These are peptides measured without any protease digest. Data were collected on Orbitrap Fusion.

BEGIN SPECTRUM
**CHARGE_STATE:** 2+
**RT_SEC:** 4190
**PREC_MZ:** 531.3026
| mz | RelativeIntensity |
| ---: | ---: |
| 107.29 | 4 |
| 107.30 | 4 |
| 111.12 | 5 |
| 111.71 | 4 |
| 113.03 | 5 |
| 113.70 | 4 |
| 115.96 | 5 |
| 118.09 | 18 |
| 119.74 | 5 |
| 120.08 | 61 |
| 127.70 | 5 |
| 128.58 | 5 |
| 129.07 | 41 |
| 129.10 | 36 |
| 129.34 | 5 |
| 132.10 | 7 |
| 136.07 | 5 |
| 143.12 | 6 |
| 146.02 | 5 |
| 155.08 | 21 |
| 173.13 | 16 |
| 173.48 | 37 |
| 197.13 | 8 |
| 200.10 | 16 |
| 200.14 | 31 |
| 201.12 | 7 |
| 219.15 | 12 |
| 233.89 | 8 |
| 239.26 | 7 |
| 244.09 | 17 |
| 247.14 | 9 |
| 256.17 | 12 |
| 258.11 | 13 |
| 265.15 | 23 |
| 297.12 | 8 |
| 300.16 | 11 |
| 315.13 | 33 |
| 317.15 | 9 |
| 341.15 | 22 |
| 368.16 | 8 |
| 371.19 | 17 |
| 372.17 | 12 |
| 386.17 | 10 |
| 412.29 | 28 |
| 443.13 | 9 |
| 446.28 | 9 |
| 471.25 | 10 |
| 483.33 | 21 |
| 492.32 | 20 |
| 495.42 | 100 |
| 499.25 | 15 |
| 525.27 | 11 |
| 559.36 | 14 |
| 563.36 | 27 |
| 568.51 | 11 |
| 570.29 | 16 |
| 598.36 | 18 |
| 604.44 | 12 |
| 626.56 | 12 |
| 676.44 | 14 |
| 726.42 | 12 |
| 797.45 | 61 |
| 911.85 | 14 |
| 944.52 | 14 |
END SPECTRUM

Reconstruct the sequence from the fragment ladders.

For precursor m/z 531.3026 and charge 2+: neutral mass 1060.591 Da.

y ladder (C-terminus first), start = water + proton (19.018):
y1 118.09: +99.07 = V
y2 265.15: +147.06 = F
y4 492.32: +227.17 = a gap that fits K + V (order open)
y5 563.36: +71.04 = A
y6 676.44: +113.08 = L/I
Interval from the last y ion to the full peptide (MH+): 385.16 = an unread stretch

Start at 1.007 (a proton) and follow the b series from the N-terminus:
b? 129.07: +128.06 = a gap that fits Q, or A + G (order open)
b? 200.10: +71.03 = A
b? 315.13: +115.03 = D
b? 386.17: +71.04 = A
b? 499.25: +113.08 = L/I
b? 570.29: +71.04 = A
b? 797.45: +227.16 = a gap that fits K + V (order open)
b? 944.52: +147.07 = F
End of the b ladder to MH+ - H2O: 99.07 = V

The steps fix [gap 128.06]ADALA[gap 227.16]FV, where a mass stands for residues that they leave open. L stands for leucine or isoleucine, which have the same mass.

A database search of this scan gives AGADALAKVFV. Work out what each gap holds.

AG accounts for the 128.06 gap (calc. 128.059).
KV accounts for the 227.16 gap (calc. 227.163).
Calculated mass 1060.592 Da; observed 1060.591 Da.

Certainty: 0.99
Fragment matches:
118.09 → y1
120.08 → imm F
129.07 → b2
200.10 → b3
244.09 → internal GAD
247.14 → y2-H2O
256.17 → internal ALA
258.11 → internal ADA
265.15 → y2
297.12 → b4-H2O
300.16 → internal DAL
315.13 → b4
368.16 → b5-H2O
371.19 → internal ADAL
386.17 → b5
412.29 → internal LAKV
446.28 → internal AKVF
471.25 → a6
492.32 → y4
499.25 → b6
563.36 → y5
570.29 → b7
676.44 → y6
797.45 → b9
944.52 → b10